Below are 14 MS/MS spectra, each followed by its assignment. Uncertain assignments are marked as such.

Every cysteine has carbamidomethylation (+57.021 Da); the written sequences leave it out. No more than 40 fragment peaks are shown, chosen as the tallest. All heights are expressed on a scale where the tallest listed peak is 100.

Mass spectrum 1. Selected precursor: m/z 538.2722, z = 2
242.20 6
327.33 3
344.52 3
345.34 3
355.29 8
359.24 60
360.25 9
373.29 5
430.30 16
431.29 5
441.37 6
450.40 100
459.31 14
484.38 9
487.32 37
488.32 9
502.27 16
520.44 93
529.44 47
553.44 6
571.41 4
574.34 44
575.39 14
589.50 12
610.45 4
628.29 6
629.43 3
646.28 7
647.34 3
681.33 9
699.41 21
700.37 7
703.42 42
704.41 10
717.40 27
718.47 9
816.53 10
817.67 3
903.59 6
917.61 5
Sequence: KSEE[Methyl]SAAPSR, leaning, 80% / KSE[Methyl]ESAAPSR, doubtful, 5%
The fragments leave the site open.
Source protein: Tyrosine-protein kinase ABL2 (ABL2, P42684)
Identified fragments under the best match:
242.20 6 y5-H2O 2+
327.33 3 b3-H2O
344.52 3 ?
345.34 3 b3
355.29 8 ?
359.24 60 y3
360.25 9 y3 13C
373.29 5 ?
430.30 16 y4
431.29 5 y4 13C
441.37 6 ?
450.40 100 ?
459.31 14 ?
484.38 9 y5-NH3
487.32 37 ?
488.32 9 b4
502.27 16 ?
520.44 93 ?
529.44 47 p-H2O 2+
553.44 6 ?
571.41 4 y6-NH3
574.34 44 ?
575.39 14 ?
589.50 12 ?
610.45 4 ?
628.29 6 b6-H2O
629.43 3 ?
646.28 7 b6
647.34 3 b6 13C
681.33 9 ?
699.41 21 b7-H2O
700.37 7 ?
703.42 42 ?
704.41 10 ?
717.40 27 b7
718.47 9 b7 13C
816.53 10 ?
817.67 3 ?
903.59 6 ?
917.61 5 ?

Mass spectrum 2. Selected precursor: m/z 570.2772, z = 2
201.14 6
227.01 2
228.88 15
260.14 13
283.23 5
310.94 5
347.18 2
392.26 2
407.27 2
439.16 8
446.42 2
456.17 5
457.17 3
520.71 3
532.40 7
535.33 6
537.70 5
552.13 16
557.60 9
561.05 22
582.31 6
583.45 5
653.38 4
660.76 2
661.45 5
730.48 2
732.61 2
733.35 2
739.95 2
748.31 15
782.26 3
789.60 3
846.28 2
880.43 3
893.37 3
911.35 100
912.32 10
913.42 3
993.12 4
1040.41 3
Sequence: VEYSEE[Methyl]ELK, leaning, 65% / VEYSEEE[Methyl]LK, doubtful, 20% / VEYSE[Methyl]EELK, doubtful, 5%
The fragments leave the site open.
Source protein: X-ray repair cross-complementing protein 6 (XRCC6, P12956)
Identified fragments under the best match:
201.14 6 a2
227.01 2 ?
228.88 15 b2
260.14 13 y2
283.23 5 ?
310.94 5 ?
347.18 2 ?
392.26 2 ?
407.27 2 ?
439.16 8 ?
446.42 2 ?
456.17 5 y7 2+
457.17 3 ?
520.71 3 y8 2+
532.40 7 y4
535.33 6 ?
537.70 5 ?
552.13 16 ?
557.60 9 ?
561.05 22 p-H2O 2+
582.31 6 ?
583.45 5 ?
653.38 4 ?
660.76 2 ?
661.45 5 y5
730.48 2 ?
732.61 2 ?
733.35 2 b6-H2O
739.95 2 ?
748.31 15 y6
782.26 3 ?
789.60 3 ?
846.28 2 ?
880.43 3 b7
893.37 3 y7-H2O
911.35 100 y7
912.32 10 y7 13C
913.42 3 ?
993.12 4 ?
1040.41 3 y8

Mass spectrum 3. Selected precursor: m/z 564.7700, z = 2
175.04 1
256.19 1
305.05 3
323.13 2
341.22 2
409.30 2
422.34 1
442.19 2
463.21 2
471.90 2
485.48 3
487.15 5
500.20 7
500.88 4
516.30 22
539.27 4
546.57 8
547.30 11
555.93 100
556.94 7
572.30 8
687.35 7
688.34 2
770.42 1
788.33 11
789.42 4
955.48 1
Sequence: [Delta:H(2)C(2)]-EGKTDYYAR, leaning, 80% / something else, doubtful, 20%
Identified fragments:
175.04 1 ?
256.19 1 ?
305.05 3 ?
323.13 2 b3-H2O
341.22 2 b3
409.30 2 y3
422.34 1 ?
442.19 2 b4
463.21 2 ?
471.90 2 ?
485.48 3 ?
487.15 5 y8 2+
500.20 7 ?
500.88 4 ?
516.30 22 ?
539.27 4 b5-H2O
546.57 8 ?
547.30 11 ?
555.93 100 p-H2O 2+
556.94 7 ?
572.30 8 y4
687.35 7 y5
688.34 2 y5 13C
770.42 1 ?
788.33 11 y6
789.42 4 y6 13C
955.48 1 y8-H2O

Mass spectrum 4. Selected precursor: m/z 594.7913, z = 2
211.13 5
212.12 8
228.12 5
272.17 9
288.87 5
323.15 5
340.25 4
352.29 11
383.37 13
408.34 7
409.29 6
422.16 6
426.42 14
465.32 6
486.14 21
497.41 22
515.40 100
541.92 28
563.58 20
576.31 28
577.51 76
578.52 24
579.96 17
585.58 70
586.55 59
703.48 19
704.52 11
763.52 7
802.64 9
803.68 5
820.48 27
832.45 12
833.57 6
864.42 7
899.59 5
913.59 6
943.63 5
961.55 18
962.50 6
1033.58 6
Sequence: no reliable match

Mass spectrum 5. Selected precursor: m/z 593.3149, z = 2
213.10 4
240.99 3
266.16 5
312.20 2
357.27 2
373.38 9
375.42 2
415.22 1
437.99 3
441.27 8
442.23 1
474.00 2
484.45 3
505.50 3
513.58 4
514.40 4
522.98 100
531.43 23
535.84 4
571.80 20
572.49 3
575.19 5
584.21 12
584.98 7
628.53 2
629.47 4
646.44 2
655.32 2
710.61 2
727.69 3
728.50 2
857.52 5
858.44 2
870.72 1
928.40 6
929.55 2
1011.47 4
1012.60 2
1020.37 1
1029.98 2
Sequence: [Delta:H(2)C(2)]-DVAEVDTVRR, fairly confident, 85% / something else, doubtful, 15%
Source protein: Plectin (PLEC, Q15149)
Order taken from the database: V5-D6, T7-R9
Identified fragments:
213.10 4 a2
240.99 3 b2
266.16 5 ?
312.20 2 ?
357.27 2 ?
373.38 9 y6 2+
375.42 2 ?
415.22 1 ?
437.99 3 y7 2+
441.27 8 b4
442.23 1 b4 13C
474.00 2 ?
484.45 3 ?
505.50 3 ?
513.58 4 ?
514.40 4 ?
522.98 100 y9 2+
531.43 23 y4
535.84 4 ?
571.80 20 ?
572.49 3 ?
575.19 5 ?
584.21 12 p-H2O 2+
584.98 7 ?
628.53 2 y5-H2O
629.47 4 y5-NH3
646.44 2 ?
655.32 2 b6
710.61 2 ?
727.69 3 ?
728.50 2 ?
857.52 5 y7-NH3
858.44 2 y7-NH3 13C
870.72 1 ?
928.40 6 y8-NH3
929.55 2 y8-NH3 13C
1011.47 4 b9
1012.60 2 b9 13C
1020.37 1 ?
1029.98 2 ?

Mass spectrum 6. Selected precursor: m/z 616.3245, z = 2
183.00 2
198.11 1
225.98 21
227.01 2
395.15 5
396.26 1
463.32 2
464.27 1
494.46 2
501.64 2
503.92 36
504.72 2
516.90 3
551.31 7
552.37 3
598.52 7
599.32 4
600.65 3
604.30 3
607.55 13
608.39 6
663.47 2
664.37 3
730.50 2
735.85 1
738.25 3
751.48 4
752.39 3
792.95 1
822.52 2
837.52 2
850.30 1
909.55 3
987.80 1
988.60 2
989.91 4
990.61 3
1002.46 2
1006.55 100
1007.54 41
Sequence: [Delta:H(2)C(2)]-AQPSASLGVGYR, leaning, 75% / something else, doubtful, 25%
Identified fragments:
183.00 2 ?
198.11 1 ?
225.98 21 b2
227.01 2 ?
395.15 5 y3
396.26 1 y3 13C
463.32 2 b5-H2O
464.27 1 ?
494.46 2 y4
501.64 2 ?
503.92 36 y10 2+
504.72 2 ?
516.90 3 ?
551.31 7 ?
552.37 3 ?
598.52 7 ?
599.32 4 ?
600.65 3 ?
604.30 3 ?
607.55 13 p-H2O 2+
608.39 6 ?
663.47 2 ?
664.37 3 ?
730.50 2 ?
735.85 1 ?
738.25 3 b8
751.48 4 y7
752.39 3 ?
792.95 1 ?
822.52 2 ?
837.52 2 b9
850.30 1 ?
909.55 3 y9
987.80 1 ?
988.60 2 y10-H2O
989.91 4 ?
990.61 3 ?
1002.46 2 ?
1006.55 100 y10
1007.54 41 y10 13C

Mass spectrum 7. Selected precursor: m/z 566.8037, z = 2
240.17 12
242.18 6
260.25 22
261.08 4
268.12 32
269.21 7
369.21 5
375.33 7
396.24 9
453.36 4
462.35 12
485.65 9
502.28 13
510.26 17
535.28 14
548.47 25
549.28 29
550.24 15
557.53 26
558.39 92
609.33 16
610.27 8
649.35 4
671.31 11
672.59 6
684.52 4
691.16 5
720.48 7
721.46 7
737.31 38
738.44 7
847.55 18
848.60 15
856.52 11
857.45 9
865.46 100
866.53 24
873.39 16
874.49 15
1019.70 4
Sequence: not identified

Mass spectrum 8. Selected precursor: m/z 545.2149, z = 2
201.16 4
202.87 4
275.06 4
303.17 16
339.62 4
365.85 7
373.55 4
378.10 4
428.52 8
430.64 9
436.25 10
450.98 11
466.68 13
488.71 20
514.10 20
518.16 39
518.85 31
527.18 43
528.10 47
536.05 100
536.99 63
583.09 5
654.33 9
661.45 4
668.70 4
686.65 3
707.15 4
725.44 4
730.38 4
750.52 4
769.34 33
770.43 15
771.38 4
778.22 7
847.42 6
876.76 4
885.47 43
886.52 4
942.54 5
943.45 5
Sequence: [Acetyl]-YDDM[Oxidation]ASAMK, tentative, 45% / [Acetyl]-YDDMASAM[Oxidation]K, tentative, 40% / something else, doubtful, 15%
The fragments leave the site open.
Source protein: 14-3-3 protein eta (YWHAH, Q04917)
Identified fragments under the best match:
201.16 4 ?
202.87 4 ?
275.06 4 ?
303.17 16 b2-H2O
339.62 4 ?
365.85 7 ?
373.55 4 ?
378.10 4 ?
428.52 8 ?
430.64 9 ?
436.25 10 y4 or b3
450.98 11 ?
466.68 13 ?
488.71 20 ?
514.10 20 ?
518.16 39 ?
518.85 31 ?
527.18 43 ?
528.10 47 ?
536.05 100 p-H2O 2+
536.99 63 ?
583.09 5 b4
654.33 9 y6 or b5
661.45 4 ?
668.70 4 ?
686.65 3 ?
707.15 4 ?
725.44 4 ?
730.38 4 ?
750.52 4 ?
769.34 33 y7
770.43 15 y7 13C
771.38 4 ?
778.22 7 ?
847.42 6 ?
876.76 4 ?
885.47 43 ?
886.52 4 ?
942.54 5 ?
943.45 5 b8

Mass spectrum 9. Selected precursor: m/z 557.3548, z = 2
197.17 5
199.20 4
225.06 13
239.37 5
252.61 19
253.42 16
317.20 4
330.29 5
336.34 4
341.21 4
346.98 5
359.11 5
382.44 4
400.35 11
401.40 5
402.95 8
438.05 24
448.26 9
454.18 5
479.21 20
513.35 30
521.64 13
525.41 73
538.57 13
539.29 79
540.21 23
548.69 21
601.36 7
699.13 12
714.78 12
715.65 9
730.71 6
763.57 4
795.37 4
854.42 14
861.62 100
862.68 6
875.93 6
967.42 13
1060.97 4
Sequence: [Delta:H(2)C(2)]-LIFLQNVIK, fairly confident, 85% / something else, doubtful, 15%
Source protein: Integrator complex subunit 6 (INTS6, Q9UL03)
Order taken from the database: L1-I2, Q5-N6
Identified fragments:
197.17 5 ?
199.20 4 ?
225.06 13 a2
239.37 5 ?
252.61 19 ?
253.42 16 ?
317.20 4 ?
330.29 5 ?
336.34 4 ?
341.21 4 y3-H2O
346.98 5 ?
359.11 5 y3
382.44 4 b3-H2O
400.35 11 b3
401.40 5 ?
402.95 8 ?
438.05 24 ?
448.26 9 ?
454.18 5 ?
479.21 20 ?
513.35 30 b4
521.64 13 ?
525.41 73 ?
538.57 13 ?
539.29 79 ?
540.21 23 ?
548.69 21 p-H2O 2+
601.36 7 y5
699.13 12 ?
714.78 12 y6
715.65 9 ?
730.71 6 ?
763.57 4 ?
795.37 4 ?
854.42 14 b7
861.62 100 y7
862.68 6 y7 13C
875.93 6 ?
967.42 13 b8
1060.97 4 ?

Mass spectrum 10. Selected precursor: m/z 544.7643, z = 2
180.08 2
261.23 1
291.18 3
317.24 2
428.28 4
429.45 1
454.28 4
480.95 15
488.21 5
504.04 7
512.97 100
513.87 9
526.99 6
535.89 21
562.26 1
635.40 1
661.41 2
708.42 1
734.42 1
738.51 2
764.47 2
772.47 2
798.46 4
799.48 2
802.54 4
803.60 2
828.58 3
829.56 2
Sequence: [Acetyl]-IMM[Oxidation]QVHGSK, doubtful, 35% / [Acetyl]-IM[Oxidation]MQVHGSK, doubtful, 10% / something else, tentative, 55%
The fragments leave the site open.
Identified fragments under the best match:
180.08 2 ?
261.23 1 ?
291.18 3 y3
317.24 2 ?
428.28 4 y4
429.45 1 y4 13C
454.28 4 ?
480.95 15 ?
488.21 5 ?
504.04 7 ?
512.97 100 ?
513.87 9 ?
526.99 6 ?
535.89 21 p-H2O 2+
562.26 1 b4
635.40 1 ?
661.41 2 b5
708.42 1 ?
734.42 1 ?
738.51 2 ?
764.47 2 ?
772.47 2 ?
798.46 4 b6
799.48 2 b6 13C
802.54 4 y7
803.60 2 y7 13C
828.58 3 ?
829.56 2 ?

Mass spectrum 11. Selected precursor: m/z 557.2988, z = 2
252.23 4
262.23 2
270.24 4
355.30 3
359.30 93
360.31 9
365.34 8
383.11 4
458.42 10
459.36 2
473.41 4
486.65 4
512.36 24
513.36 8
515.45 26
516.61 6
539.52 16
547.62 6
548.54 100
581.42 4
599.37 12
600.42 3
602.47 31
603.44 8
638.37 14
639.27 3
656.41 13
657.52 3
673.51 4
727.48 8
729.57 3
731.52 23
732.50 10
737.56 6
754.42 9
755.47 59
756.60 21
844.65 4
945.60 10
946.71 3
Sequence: [Delta:H(2)C(2)]-ELNEVLQSR, tentative, 55% / something else, tentative, 45%
Identified fragments:
252.23 4 ?
262.23 2 y2
270.24 4 ?
355.30 3 a3
359.30 93 ?
360.31 9 ?
365.34 8 b3-H2O
383.11 4 b3
458.42 10 ?
459.36 2 ?
473.41 4 ?
486.65 4 ?
512.36 24 b4
513.36 8 b4 13C
515.45 26 ?
516.61 6 ?
539.52 16 ?
547.62 6 ?
548.54 100 p-H2O 2+
581.42 4 ?
599.37 12 ?
600.42 3 ?
602.47 31 y5
603.44 8 y5 13C
638.37 14 ?
639.27 3 ?
656.41 13 ?
657.52 3 ?
673.51 4 ?
727.48 8 ?
729.57 3 ?
731.52 23 y6
732.50 10 y6 13C
737.56 6 ?
754.42 9 ?
755.47 59 ?
756.60 21 ?
844.65 4 ?
945.60 10 ?
946.71 3 ?

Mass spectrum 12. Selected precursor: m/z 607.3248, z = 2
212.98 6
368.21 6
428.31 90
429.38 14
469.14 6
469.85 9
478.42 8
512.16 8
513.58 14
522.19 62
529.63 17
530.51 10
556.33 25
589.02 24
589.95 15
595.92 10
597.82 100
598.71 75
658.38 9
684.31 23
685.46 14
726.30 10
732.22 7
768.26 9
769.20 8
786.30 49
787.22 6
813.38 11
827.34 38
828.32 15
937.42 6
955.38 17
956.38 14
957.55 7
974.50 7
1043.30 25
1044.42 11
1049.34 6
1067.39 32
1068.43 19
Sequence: AVSEE[Methyl]QQPALK, leaning, 70% / AVSE[Methyl]EQQPALK, doubtful, 20%
The fragments leave the site open.
Source protein: ATP-binding cassette sub-family F member 1 (ABCF1, Q8NE71)
Identified fragments under the best match:
212.98 6 ?
368.21 6 ?
428.31 90 y4
429.38 14 y4 13C
469.14 6 ?
469.85 9 y8-H2O 2+
478.42 8 ?
512.16 8 b5-H2O
513.58 14 ?
522.19 62 y9 2+
529.63 17 ?
530.51 10 ?
556.33 25 y5
589.02 24 ?
589.95 15 ?
595.92 10 ?
597.82 100 ?
598.71 75 ?
658.38 9 b6
684.31 23 y6
685.46 14 y6 13C
726.30 10 ?
732.22 7 ?
768.26 9 b7-H2O
769.20 8 ?
786.30 49 b7
787.22 6 b7 13C
813.38 11 ?
827.34 38 y7
828.32 15 y7 13C
937.42 6 b9-NH3
955.38 17 ?
956.38 14 ?
957.55 7 ?
974.50 7 ?
1043.30 25 y9
1044.42 11 y9 13C
1049.34 6 b10-H2O
1067.39 32 b10
1068.43 19 b10 13C

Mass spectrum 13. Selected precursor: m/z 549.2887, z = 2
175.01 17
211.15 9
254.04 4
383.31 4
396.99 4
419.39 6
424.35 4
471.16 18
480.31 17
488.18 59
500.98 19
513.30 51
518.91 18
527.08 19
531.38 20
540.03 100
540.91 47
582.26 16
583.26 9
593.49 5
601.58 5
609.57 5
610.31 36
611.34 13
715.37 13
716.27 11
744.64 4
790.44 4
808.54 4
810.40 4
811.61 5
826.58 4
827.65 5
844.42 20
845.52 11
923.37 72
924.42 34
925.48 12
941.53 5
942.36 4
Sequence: [Delta:H(2)C(2)]-ARENIPTDR, fairly confident, 85% / something else, doubtful, 15%
Source protein: Pre-mRNA-processing factor 6 (PRPF6, O94906)
Order taken from the database: N4-I5, P6-T7
Identified fragments:
175.01 17 y1
211.15 9 ?
254.04 4 b2
383.31 4 b3
396.99 4 ?
419.39 6 ?
424.35 4 ?
471.16 18 y4-NH3
480.31 17 ?
488.18 59 y4
500.98 19 y8 2+
513.30 51 ?
518.91 18 ?
527.08 19 ?
531.38 20 ?
540.03 100 p-H2O 2+
540.91 47 ?
582.26 16 a5
583.26 9 ?
593.49 5 ?
601.58 5 ?
609.57 5 ?
610.31 36 b5
611.34 13 b5 13C
715.37 13 y6
716.27 11 ?
744.64 4 ?
790.44 4 b7-H2O
808.54 4 b7
810.40 4 ?
811.61 5 ?
826.58 4 ?
827.65 5 ?
844.42 20 y7
845.52 11 y7 13C
923.37 72 b8
924.42 34 b8 13C
925.48 12 ?
941.53 5 ?
942.36 4 ?

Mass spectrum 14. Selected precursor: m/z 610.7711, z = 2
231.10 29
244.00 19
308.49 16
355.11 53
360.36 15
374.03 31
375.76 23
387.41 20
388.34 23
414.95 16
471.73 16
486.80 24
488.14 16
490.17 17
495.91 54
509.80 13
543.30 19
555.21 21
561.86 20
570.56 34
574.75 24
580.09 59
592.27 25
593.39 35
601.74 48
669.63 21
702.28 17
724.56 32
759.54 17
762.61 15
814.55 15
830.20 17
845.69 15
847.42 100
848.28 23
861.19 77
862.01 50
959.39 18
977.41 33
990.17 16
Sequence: TEE[Methyl]PM[Oxidation]ETEPK, tentative, 45% / TEEPM[Oxidation]ETE[Methyl]PK, doubtful, 25% / TEEPM[Oxidation]E[Methyl]TEPK, doubtful, 15% / something else, doubtful, 15%
The fragments leave the site open.
Source protein: Chromodomain-helicase-DNA-binding protein 4 (CHD4, Q14839)
Identified fragments under the best match:
231.10 29 b2
244.00 19 y2
308.49 16 ?
355.11 53 ?
360.36 15 ?
374.03 31 b3
375.76 23 y6 2+
387.41 20 ?
388.34 23 ?
414.95 16 ?
471.73 16 ?
486.80 24 ?
488.14 16 ?
490.17 17 ?
495.91 54 y8 2+
509.80 13 ?
543.30 19 ?
555.21 21 ?
561.86 20 ?
570.56 34 ?
574.75 24 ?
580.09 59 ?
592.27 25 ?
593.39 35 ?
601.74 48 p-H2O 2+
669.63 21 ?
702.28 17 ?
724.56 32 ?
759.54 17 ?
762.61 15 ?
814.55 15 ?
830.20 17 b7-H2O or y7-NH3
845.69 15 ?
847.42 100 y7
848.28 23 ?
861.19 77 ?
862.01 50 ?
959.39 18 b8-H2O
977.41 33 b8
990.17 16 ?

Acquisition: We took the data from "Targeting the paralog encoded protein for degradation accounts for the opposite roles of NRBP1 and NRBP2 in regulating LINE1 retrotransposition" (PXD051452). This sample is of Homo sapiens origin. Proteolytic enzyme: trypsin. The fragment scans are low resolution (about ±0.5 m/z).